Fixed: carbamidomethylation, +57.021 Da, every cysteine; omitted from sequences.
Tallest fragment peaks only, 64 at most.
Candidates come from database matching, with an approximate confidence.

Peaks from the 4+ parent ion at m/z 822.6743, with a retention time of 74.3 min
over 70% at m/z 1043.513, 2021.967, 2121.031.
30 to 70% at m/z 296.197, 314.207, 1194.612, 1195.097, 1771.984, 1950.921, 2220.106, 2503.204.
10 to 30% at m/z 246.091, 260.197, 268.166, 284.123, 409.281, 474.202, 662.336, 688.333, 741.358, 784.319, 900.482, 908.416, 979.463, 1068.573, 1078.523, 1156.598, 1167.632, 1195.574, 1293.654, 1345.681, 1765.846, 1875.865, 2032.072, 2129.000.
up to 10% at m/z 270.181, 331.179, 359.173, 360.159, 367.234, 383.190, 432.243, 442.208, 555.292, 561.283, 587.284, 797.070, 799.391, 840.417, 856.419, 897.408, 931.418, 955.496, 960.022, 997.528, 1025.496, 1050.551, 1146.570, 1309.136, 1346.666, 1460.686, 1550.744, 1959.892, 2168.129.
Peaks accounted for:
mz,ion
260.197,y2
432.243,y4
561.283,y5
662.336,y6
799.391,y7
1043.513,y9
1156.598,y10
1293.654,y11
1550.744,y13
1765.846,y15
1950.921,y17
2021.967,y18
2121.031,y19
2220.106,y20
1194.612,y22(2+)
2503.204,y23
314.207,b3
900.482,b9
997.528,b10
1068.573,b11
1167.632,b12
1025.496,y9-18
296.197,b3-18
409.281,b4-18
1050.551,b11-18
246.091,internal GGM
268.166,internal PAV
270.181,internal AVV
284.123,internal DPA
359.173,internal LGGM
360.159,internal MLD
367.234,internal PAVV
383.190,internal DPAV
Sequence: IVTLGGMLDPAVVAGQSQEQHLPFHTEGDIK (confident, 99%)
PTMs: none
Precursor error: +0.8 ppm
Matched intensity: 67%
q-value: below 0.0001
Protein match: CwfJ domain-containing protein (SMACR_05975, A0A8S8ZQS8)
Protein positions: 108-138
Observed mass: 3286.668 Da

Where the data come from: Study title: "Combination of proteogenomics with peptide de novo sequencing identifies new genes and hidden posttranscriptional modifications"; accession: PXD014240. This sample is of Sordaria macrospora origin. Experimental condition: strain: R19027 (wild type); genotype: wild type; genome: PRJNA391581; material: mycelium; time: 7 days; medium: BMM liquid medium; method: trypsin digestion, pH 8. Enzyme: trypsin.